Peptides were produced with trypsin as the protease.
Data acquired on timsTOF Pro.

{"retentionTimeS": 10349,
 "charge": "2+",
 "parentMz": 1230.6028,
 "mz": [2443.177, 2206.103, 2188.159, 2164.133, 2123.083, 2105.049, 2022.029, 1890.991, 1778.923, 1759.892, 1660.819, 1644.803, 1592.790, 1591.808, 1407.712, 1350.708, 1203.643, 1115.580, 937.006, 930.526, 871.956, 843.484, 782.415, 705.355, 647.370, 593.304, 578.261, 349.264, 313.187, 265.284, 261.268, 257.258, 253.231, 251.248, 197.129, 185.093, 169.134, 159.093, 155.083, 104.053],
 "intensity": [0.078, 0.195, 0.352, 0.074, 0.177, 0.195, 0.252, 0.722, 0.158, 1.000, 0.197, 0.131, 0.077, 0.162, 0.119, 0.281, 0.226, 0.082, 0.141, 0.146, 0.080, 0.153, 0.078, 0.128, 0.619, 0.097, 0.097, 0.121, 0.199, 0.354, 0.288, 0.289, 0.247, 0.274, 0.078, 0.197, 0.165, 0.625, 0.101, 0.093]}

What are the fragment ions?
mz,ion
647.370,b3
843.484,b5
930.526,b6
1203.643,b8
1350.708,b9
1407.712,b10
1591.808,b12
1890.991,b15
2022.029,b16
2123.083,b17
1660.819,b13-H2O
1759.892,b14-H2O
2105.049,b17-H2O
2206.103,b18-H2O
155.083,internal GP
169.134,internal PV-CO
185.093,internal PS
197.129,internal PV
104.053,imm M
159.093,imm W

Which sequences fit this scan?
  [+304.2071]-NVEPVSSWFGPSSVLMTTMS | 0.99